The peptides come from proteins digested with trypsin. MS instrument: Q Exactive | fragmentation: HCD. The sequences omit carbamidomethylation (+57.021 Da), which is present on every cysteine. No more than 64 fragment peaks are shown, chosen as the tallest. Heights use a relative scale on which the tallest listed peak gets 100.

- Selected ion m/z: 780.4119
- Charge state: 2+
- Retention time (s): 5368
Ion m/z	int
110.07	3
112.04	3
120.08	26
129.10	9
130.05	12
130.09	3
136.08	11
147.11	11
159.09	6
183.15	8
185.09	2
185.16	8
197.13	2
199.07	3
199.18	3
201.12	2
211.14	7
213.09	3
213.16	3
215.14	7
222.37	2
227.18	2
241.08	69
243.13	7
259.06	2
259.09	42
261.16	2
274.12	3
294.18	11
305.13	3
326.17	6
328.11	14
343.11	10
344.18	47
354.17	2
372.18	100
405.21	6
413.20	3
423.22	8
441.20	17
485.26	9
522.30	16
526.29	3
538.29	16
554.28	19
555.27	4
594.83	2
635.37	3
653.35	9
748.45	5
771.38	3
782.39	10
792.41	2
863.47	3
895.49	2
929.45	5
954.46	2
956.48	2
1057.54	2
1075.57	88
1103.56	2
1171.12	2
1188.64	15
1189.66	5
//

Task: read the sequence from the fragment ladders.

In neutral form, the 2+ precursor at m/z 780.4119 has a mass of 1558.809 Da.

In the y series, reading runs from the C-terminus and begins at water plus a proton (19.018):
y1 147.11: +128.09 = K
y2 294.18: +147.07 = F
y3 423.22: +129.04 = E
y4 522.30: +99.08 = V
y5 635.37: +113.07 = L/I
y6 748.45: +113.08 = L/I
y7 863.47: +115.02 = D
y? 1075.57: +212.10 = residues left unassigned
y? 1188.64: +113.07 = L/I
Delta (MH+ - last y): 371.18 = residues left unassigned

b ladder, starting at 1.007 for a proton, read from the N-terminus:
b1 130.05: +129.04 = maybe E
b2 259.09: +129.04 = E
b3 372.18: +113.09 = L/I
b4 485.26: +113.08 = L/I

Reading, N- to C-terminus: [129.04]ELL[212.10]DLLVEFK (unresolved stretches are given as masses). Leu and Ile weigh the same, so both are written L.

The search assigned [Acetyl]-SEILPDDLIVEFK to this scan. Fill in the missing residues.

The gap of 129.04 is [Acetyl]-S, calculated 129.043.
The gap of 212.10 is PD, calculated 212.080.
Whole peptide: calculated 1558.813 Da, measured 1558.809.

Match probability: 99%
Labelled peaks:
120.08: imm F
129.10: y1-H2O
130.05: b1
130.09: y1-NH3
147.11: y1
183.15: int. LP-CO
185.09: int. PD-CO
185.16: int. IV-CO
199.18: int. IL-CO
211.14: int. LP
213.09: int. PD
213.16: int. IV
215.14: int. EI-CO
227.18: int. IL
241.08: b2-H2O
243.13: int. EI
259.09: b2
294.18: y2
326.17: int. LPD
328.11: int. PDD
344.18: a3
354.17: b3-H2O
372.18: b3
405.21: y3-H2O
423.22: y3
441.20: int. LPDD
485.26: b4
522.30: y4
538.29: y9++
554.28: int. PDDLI
594.83: y10++
635.37: y5
653.35: int. PDDLIV
748.45: y6
863.47: y7
1057.54: y9-H2O
1075.57: y9
1188.64: y10